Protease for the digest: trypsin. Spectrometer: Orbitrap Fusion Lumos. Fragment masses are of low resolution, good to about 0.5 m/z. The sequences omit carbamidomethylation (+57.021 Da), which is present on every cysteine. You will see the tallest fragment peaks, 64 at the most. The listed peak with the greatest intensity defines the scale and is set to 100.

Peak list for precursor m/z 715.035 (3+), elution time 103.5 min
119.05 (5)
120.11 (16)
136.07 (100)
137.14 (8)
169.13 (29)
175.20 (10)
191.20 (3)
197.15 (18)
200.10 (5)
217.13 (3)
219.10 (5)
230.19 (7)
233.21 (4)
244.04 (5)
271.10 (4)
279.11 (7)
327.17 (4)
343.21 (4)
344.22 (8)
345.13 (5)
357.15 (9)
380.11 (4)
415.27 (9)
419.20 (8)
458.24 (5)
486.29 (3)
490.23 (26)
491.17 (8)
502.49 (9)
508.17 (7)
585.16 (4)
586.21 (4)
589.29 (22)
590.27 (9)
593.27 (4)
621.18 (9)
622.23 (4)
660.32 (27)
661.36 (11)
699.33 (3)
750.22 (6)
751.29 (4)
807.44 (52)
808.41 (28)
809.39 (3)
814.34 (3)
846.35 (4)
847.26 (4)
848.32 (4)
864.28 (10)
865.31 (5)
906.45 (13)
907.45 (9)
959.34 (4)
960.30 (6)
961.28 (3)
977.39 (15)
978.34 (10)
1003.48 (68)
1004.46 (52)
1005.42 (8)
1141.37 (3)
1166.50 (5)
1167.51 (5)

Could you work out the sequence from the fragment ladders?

Neutral mass 2142.083 Da (precursor m/z 715.035, 3+).

Here is the y series, read from the C-terminus and starting from water plus a proton (19.018):
y1 175.20: +156.18 = R
y3 419.20: +244.00 = perhaps D + E, or F + P, or L/I + M, or M(+15.99) + P (order unknown)
y4 490.23: +71.03 = A
y5 589.29: +99.06 = V
y6 660.32: +71.03 = A
y7 807.44: +147.12 = F
y8 906.45: +99.01 = V
y9 1003.48: +97.03 = P
y10 1166.50: +163.02 = Y
Last y ion to whole peptide (MH+): 976.59 = a gap of unknown composition

b ions read from the N-terminal end; the starting point is a proton (1.007):
b2 279.11: +278.10 = perhaps D + Y, or F + M, or M + M(+15.99) (order unknown)
b3 380.11: +101.00 = T
b4 508.17: +128.06 = K/Q
b5 621.18: +113.01 = L/I
b6 750.22: +129.04 = E
b7 864.28: +114.06 = N
b8 977.39: +113.11 = L/I

That gives [278.10]T(K/Q)LENLYPVFAVA[244.00]R; these steps do not settle the rest. Mass does not tell L from I, so L stands for either.

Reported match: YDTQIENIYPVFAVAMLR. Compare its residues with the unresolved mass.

278.10: YD, 278.090 by calculation
244.00: ML, 244.125 by calculation
Calculated mass 2142.082 Da; observed 2142.083 Da.

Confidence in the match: 99%
Assignments:
- 175.20: y1+
- 419.20: y3+
- 490.23: y4+
- 589.29: y5+
- 660.32: y6+
- 807.44: y7+
- 906.45: y8+
- 1003.48: y9+
- 502.49: y9++
- 1166.50: y10+
- 279.11: b2+
- 380.11: b3+
- 508.17: b4+
- 621.18: b5+
- 750.22: b6+
- 864.28: b7+
- 977.39: b8+
- 271.10: y2-NH3+
- 846.35: b7-H2O+
- 847.26: b7-NH3+
- 959.34: b8-H2O+
- 960.30: b8-NH3+
- 593.27: a5+
- 120.11: imm F
- 136.07: imm Y
- 590.27: y5+ iso1
- 622.23: b5+ iso1
- 661.36: y6+ iso1
- 808.41: y7+ iso1
- 865.31: b7+ iso1
- 907.45: y8+ iso1
- 961.28: b8-NH3+ iso1
- 978.34: b8+ iso1
- 1004.46: y9+ iso1
- 1167.51: y10+ iso1